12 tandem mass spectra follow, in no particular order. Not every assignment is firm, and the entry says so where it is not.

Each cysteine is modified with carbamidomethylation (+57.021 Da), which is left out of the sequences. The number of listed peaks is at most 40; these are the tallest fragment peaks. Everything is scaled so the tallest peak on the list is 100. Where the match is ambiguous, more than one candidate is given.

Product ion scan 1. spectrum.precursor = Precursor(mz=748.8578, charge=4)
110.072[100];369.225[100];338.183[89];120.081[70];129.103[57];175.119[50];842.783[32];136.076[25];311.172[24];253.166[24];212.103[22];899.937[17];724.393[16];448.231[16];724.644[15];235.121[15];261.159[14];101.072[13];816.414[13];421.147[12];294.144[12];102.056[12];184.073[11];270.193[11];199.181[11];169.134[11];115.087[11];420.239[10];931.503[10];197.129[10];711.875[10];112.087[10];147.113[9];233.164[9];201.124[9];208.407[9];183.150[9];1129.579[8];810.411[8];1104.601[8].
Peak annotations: 175.119 (y1); 338.183 (y2); 212.103 (b2); 311.172 (b3); 448.231 (b4); 899.937 (y17-98^2+); 294.144 (b3-17); 420.239 (a4); 169.134 (internal PV-28); 197.129 (internal PV); 235.121 (internal HP); 101.072 (immonium Q); 110.072 (immonium H); 112.087 (immonium R-17); 120.081 (immonium F); 136.076 (immonium Y)
Sequence: NPVHPPGGVQLPGFRPVAAHSS[+79.9663]AADDYR, probability 35% or NPVHPPGGVQLPGFRPVAAHS[+79.9663]SAADDYR, probability 25% or something else, probability 40%

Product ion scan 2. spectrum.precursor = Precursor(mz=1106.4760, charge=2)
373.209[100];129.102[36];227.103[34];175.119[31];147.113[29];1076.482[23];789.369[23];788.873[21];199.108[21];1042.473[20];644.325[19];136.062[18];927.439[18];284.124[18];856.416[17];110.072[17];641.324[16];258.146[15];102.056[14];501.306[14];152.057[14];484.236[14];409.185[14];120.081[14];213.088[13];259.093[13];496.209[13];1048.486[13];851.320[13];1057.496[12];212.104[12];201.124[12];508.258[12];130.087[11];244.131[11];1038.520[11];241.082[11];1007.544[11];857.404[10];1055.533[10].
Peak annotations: 147.113 (y1); 373.209 (y3); 644.325 (y6); 856.416 (y8); 927.439 (y9); 1042.473 (y10); 129.102 (y1-18); 130.087 (y1-17); 258.146 (y2-18); 484.236 (y4-18); 1057.496 (prec-98^2+); 284.124 (internal DAP); 102.056 (immonium E)
Sequence: KATS[+79.9663]EDVEMVDAPDAAEPEK, probability 60% or KAT[+79.9663]SEDVEMVDAPDAAEPEK, probability 30%

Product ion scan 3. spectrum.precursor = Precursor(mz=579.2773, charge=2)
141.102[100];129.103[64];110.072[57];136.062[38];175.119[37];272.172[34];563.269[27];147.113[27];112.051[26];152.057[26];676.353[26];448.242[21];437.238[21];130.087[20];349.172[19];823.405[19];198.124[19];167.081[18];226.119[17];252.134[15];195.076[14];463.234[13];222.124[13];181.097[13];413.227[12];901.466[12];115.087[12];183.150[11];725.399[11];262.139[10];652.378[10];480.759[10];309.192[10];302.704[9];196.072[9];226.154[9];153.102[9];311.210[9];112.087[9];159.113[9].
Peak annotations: 147.113 (y1); 262.139 (y2); 349.172 (y3); 448.242 (y4); 563.269 (y5); 676.353 (y6); 129.103 (y1-18); 130.087 (y1-17); 437.238 (y8-98^2+); 480.759 (y9-98^2+); 159.113 (a2)
Sequence: VSS[+79.9663]KIDVSDK, probability 90% or VS[+79.9663]SKIDVSDK, probability 10%

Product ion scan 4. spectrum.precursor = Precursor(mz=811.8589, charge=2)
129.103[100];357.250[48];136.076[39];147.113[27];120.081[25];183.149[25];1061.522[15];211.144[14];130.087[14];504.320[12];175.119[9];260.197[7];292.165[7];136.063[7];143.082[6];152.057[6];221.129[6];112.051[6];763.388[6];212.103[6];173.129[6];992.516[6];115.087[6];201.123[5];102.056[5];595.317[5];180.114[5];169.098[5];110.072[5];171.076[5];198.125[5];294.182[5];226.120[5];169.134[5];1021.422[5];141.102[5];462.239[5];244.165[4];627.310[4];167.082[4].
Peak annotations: 147.113 (y1); 260.197 (y2); 357.250 (y3); 504.320 (y4); 129.103 (y1-18); 130.087 (y1-17); 1061.522 (y10-98); 595.317 (y11-98^2+); 1021.422 (b10-98); 183.149 (internal PI-28); 211.144 (internal PI); 292.165 (internal YK); 102.056 (immonium E); 120.081 (immonium F); 136.076 (immonium Y)
Sequence: DGYKS[+79.9663]STGNEFPIK, probability 90% or DGYKSS[+79.9663]TGNEFPIK, probability 5%

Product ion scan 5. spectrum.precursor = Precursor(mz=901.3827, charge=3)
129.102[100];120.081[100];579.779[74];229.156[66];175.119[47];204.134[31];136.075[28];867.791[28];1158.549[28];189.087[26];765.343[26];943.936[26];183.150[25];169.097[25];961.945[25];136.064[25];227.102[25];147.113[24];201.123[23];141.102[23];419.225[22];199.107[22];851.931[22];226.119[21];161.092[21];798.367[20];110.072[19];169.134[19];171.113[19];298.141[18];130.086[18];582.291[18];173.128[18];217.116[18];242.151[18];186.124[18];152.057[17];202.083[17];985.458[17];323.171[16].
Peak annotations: 147.113 (y1); 204.134 (y2); 419.225 (y4); 582.291 (y5); 798.367 (y7); 943.936 (y16^2+); 189.087 (b2); 129.102 (y1-18); 130.086 (y1-17); 186.124 (y2-18); 985.458 (y17-98^2+); 161.092 (a2); 120.081 (immonium F); 136.075 (immonium Y)
Sequence: TSNSMNT[+79.9663]PNSERNPFFSEYSQGK, probability 85% or TSNS[+79.9663]MNTPNSERNPFFSEYSQGK, probability 5%

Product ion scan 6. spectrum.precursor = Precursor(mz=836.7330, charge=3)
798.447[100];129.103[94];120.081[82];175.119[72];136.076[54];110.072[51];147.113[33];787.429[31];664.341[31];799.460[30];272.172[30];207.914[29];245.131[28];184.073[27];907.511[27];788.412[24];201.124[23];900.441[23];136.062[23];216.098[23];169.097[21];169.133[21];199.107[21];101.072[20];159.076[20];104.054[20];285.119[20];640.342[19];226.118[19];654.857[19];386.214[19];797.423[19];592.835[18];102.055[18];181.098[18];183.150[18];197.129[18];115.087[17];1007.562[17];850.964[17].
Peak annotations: 175.119 (y1); 386.214 (y3); 798.447 (y7); 201.124 (b2); 1007.562 (y9-18); 640.342 (b6-98); 104.054 (immonium M)
Sequence: SLRVDS[+79.9663]PALDMSMNIPTLTPNR, probability 45% or S[+79.9663]LRVDSPALDMSMNIPTLTPNR, probability 10% or something else, probability 45%

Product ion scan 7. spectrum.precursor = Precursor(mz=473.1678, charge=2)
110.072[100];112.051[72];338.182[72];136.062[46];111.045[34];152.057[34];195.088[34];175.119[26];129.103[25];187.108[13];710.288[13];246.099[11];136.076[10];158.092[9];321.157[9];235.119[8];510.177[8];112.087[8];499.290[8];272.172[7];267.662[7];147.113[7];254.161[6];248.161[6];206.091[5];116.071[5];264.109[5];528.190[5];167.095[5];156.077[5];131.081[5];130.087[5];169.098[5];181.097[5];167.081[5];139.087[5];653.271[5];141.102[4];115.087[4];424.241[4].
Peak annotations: 175.119 (y1); 338.182 (y2); 195.088 (b2); 158.092 (y1-17); 321.157 (y2-17); 653.271 (y5-98); 710.288 (y6-98); 264.109 (b3-98); 510.177 (b5-98); 167.095 (a2); 110.072 (immonium H); 112.087 (immonium R-17); 136.076 (immonium Y)
Sequence: HGS[+79.9663]MDYR, probability 99%

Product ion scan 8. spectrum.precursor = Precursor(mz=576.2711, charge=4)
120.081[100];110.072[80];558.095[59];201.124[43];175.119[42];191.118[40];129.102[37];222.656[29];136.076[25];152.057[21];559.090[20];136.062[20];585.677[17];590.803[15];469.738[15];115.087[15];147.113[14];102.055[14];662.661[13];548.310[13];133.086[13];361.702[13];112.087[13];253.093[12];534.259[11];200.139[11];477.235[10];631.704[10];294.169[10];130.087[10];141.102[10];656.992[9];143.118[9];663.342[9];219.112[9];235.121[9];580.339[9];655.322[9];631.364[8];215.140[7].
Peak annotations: 175.119 (y1); 222.656 (y3^2+); 361.702 (y5^2+); 469.738 (y7^2+); 534.259 (y8^2+); 590.803 (y9^2+); 655.322 (y10^2+); 219.112 (b2); 191.118 (a2); 294.169 (internal HR); 102.055 (immonium E); 110.072 (immonium H); 112.087 (immonium R-17); 120.081 (immonium F); 136.076 (immonium Y)
Sequence: AFNHRTS[+79.9663]VEIESEYDRLR, probability 55% or AFNHRT[+79.9663]SVEIESEYDRLR, probability 35%

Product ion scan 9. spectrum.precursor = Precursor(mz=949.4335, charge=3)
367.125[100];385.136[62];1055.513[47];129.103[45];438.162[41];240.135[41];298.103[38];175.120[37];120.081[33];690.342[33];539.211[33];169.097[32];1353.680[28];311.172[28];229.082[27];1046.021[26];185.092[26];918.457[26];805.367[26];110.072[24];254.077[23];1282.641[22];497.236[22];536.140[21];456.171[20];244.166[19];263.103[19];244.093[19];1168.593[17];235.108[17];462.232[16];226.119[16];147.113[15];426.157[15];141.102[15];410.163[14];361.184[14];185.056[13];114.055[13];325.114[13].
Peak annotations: 175.120 (y1); 361.184 (y3); 462.232 (y4); 690.342 (y6); 805.367 (y7); 918.457 (y8); 1055.513 (y9); 1168.593 (y10); 1282.641 (y11); 1353.680 (y12); 1046.021 (y20^2+); 114.055 (b1); 229.082 (b2); 298.103 (b3-98); 385.136 (b4-98); 456.171 (b5-98); 536.140 (b5-18); 141.102 (internal PA-28); 169.097 (internal PA); 240.135 (internal PAA); 244.093 (internal DQ); 311.172 (internal PAAA); 497.236 (internal PAAAAD); 110.072 (immonium H)
Sequence: [+42.0106]-ADS[+79.9663]SATTPAAAADQLANLHLDEVTGER, probability 85% or [+42.0106]-ADSSATT[+79.9663]PAAAADQLANLHLDEVTGER, probability 10%

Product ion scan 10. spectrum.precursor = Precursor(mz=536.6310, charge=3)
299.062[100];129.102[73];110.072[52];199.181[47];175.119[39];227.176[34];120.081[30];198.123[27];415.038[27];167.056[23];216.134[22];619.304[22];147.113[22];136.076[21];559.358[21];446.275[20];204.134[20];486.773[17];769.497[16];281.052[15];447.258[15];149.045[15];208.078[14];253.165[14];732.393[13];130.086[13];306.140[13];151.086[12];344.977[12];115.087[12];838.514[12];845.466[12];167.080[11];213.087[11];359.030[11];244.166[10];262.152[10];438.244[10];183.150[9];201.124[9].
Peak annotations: 175.119 (y1); 446.275 (y4); 559.358 (y5); 769.497 (y7); 838.514 (y8-98); 213.087 (b2-18)
Sequence: ETLISKS[+79.9663]PILSALR, probability 65% or ET[+79.9663]LISKSPILSALR, probability 15% or ETLIS[+79.9663]KSPILSALR, probability 10%

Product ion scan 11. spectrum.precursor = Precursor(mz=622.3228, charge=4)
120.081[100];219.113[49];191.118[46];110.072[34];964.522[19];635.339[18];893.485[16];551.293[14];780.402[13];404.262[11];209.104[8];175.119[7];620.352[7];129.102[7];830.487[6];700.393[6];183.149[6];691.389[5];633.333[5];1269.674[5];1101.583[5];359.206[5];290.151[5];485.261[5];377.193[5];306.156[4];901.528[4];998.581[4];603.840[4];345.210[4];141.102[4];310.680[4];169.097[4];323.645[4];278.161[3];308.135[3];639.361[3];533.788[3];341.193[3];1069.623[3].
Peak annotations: 175.119 (y1); 404.262 (y3); 633.333 (y5); 780.402 (y6); 893.485 (y7); 964.522 (y8); 1101.583 (y9); 551.293 (y9^2+); 1269.674 (y11); 635.339 (y11^2+); 219.113 (b2); 290.151 (b3); 191.118 (a2); 141.102 (internal AP-28); 169.097 (internal AP); 209.104 (internal AH); 306.156 (internal PAH); 341.193 (internal PSR); 377.193 (internal PAHA); 110.072 (immonium H); 120.081 (immonium F)
Sequence: FAAPSRPLS[+79.9663]PLPAHALFNDKTR, probability 80% or FAAPS[+79.9663]RPLSPLPAHALFNDKTR, probability 10%

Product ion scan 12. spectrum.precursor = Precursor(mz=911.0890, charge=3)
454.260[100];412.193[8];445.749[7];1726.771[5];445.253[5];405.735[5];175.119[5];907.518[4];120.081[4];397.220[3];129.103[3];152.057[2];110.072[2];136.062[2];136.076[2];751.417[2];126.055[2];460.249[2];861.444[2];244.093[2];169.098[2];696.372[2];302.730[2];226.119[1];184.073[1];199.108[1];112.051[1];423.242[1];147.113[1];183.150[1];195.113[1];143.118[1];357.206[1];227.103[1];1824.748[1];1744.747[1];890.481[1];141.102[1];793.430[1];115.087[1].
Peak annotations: 175.119 (y1); 460.249 (y4); 357.206 (y6^2+); 405.735 (y7^2+); 907.518 (y8); 454.260 (y8^2+); 1824.748 (b17); 696.372 (y6-17); 793.430 (y7-17); 397.220 (y7-17^2+); 890.481 (y8-17); 445.253 (y8-18^2+); 445.749 (y8-17^2+); 412.193 (b4-98); 1726.771 (b17-98); 195.113 (internal PP); 199.108 (internal PT); 226.119 (internal PQ); 120.081 (immonium F)
Sequence: DRAS[+79.9663]PTSSGPQVSPFDDPPPRPTSR, probability 70% or DRASPTSSGPQVS[+79.9663]PFDDPPPRPTSR, probability 10% or something else, probability 20%

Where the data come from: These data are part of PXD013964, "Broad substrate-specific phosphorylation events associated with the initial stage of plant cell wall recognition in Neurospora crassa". Origin (species): Neurospora crassa. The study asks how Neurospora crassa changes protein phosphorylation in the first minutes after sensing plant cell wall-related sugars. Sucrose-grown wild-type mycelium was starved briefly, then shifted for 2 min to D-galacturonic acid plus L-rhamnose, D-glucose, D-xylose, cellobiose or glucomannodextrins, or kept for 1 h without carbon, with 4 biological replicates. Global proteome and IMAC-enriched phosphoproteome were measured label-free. Proteins were proteolysed with trypsin. Spectra from Q Exactive.